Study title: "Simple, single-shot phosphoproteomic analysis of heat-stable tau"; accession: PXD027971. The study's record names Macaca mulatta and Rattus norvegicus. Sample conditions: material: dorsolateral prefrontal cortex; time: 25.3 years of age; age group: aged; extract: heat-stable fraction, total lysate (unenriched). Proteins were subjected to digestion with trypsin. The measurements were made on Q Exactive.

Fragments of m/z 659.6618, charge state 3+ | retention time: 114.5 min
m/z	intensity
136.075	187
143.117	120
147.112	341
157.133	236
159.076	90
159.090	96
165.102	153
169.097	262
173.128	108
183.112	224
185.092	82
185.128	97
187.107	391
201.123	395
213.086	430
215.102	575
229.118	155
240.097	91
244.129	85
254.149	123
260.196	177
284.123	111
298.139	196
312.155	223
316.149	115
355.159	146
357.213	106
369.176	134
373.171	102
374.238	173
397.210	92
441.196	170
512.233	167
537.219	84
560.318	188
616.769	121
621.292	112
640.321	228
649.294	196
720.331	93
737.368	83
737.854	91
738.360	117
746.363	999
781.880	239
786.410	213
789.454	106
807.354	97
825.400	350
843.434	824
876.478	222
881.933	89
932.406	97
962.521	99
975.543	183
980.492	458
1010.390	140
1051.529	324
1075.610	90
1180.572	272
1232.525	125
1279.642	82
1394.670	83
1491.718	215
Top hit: VDISAPDVEAHGPEWNLK
Confidence in the match: 99%
Next best: n/a
PTMs: none
Calculated mass: 1975.9640 Da
Error: -0.2 ppm
Bonds covered: 15 of 17
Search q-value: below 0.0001
Order not fixed by the main ion series: V1-D2, P13-E14
Fragment matches: 147.11 = y1, 260.20 = y2, 374.24 = y3, 560.32 = y4, 786.41 = y6, 843.43 = y7, 980.49 = y8, 1051.53 = y9, 1180.57 = y10, 1279.64 = y11, 640.32 = y11++, 1394.67 = y12, 1491.72 = y13, 746.36 = y13++, 781.88 = y14++, 825.40 = y15++, 881.93 = y16++, 215.10 = b2, 357.21 = y3-NH3, 737.85 = y13-NH3++, 397.21 = b4-H2O, 187.11 = a2, 159.08 = internal SA, 169.10 = internal AP, 173.13 = internal IS-CO, 183.11 = internal IS-H2O, 185.09 = internal PD-CO, 201.12 = internal IS, 213.09 = internal PD, 229.12 = internal DI, 284.12 = internal APD, 298.14 = internal DIS-H2O, 312.16 = internal PDV, 316.15 = internal DIS, 441.20 = internal PDVE, 512.23 = internal PDVEA, 649.29 = internal PDVEAH, 159.09 = immonium W, 738.36 = y13-NH3++ M+1